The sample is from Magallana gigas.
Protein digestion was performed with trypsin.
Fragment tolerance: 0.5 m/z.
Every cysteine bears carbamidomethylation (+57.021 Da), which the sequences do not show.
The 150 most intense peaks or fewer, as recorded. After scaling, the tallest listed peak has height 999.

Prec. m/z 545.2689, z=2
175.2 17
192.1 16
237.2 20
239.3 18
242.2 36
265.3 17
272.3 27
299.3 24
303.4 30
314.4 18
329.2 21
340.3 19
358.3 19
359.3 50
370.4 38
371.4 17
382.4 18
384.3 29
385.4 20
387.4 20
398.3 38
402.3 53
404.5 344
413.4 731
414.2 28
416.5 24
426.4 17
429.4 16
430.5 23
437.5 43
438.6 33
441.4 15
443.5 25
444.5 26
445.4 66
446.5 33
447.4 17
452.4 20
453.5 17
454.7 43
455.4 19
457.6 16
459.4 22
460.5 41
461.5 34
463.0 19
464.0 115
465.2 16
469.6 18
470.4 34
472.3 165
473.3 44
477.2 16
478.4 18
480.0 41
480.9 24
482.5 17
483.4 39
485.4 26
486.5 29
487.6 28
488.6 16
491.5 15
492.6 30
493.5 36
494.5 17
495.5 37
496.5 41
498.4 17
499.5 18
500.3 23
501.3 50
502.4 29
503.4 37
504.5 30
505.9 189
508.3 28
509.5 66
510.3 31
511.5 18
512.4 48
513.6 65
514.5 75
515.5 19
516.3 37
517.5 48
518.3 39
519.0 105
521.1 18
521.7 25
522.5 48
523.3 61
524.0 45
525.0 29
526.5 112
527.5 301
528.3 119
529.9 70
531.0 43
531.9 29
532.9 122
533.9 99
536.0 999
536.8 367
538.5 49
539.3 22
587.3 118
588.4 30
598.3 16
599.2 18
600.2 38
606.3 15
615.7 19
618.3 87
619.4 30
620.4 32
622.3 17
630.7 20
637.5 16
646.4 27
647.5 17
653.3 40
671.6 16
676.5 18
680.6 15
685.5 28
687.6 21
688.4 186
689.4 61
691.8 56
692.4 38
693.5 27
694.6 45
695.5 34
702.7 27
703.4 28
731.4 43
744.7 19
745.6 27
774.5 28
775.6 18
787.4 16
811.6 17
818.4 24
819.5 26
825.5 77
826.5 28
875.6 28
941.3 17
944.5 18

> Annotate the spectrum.
  272.3 y2 +PR
  359.3 y3 +S
  472.3 y4 +L
  587.3 y5 +D
  688.4 y6 +T
  825.5 y7 +H
  413.4 y7++
  464.0 y8++ +T
  618.3 b5
  731.4 b6 +L
  818.4 b7 +S
  404.5 y7-H2O++
  384.3 b3-H2O
  600.2 b5-H2O
  536.0 precursor-H2O++
  473.3 y4 iso1
  588.4 y5 iso1
  619.4 b5 iso1
  689.4 y6 iso1
  826.5 y7 iso1

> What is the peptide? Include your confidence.
YTHTDLSPR
Chance of being right: 0.99

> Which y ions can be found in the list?
y2, y3, y4, y5, y6, y7 and y8.

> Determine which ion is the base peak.
Identity of m/z 536.0: precursor-H2O++ - the whole peptide after loss of water.

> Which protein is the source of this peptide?
Uncharacterized protein (A0A8W8NIT9), residues 251 to 259; it is shared, with other genes numbering 2.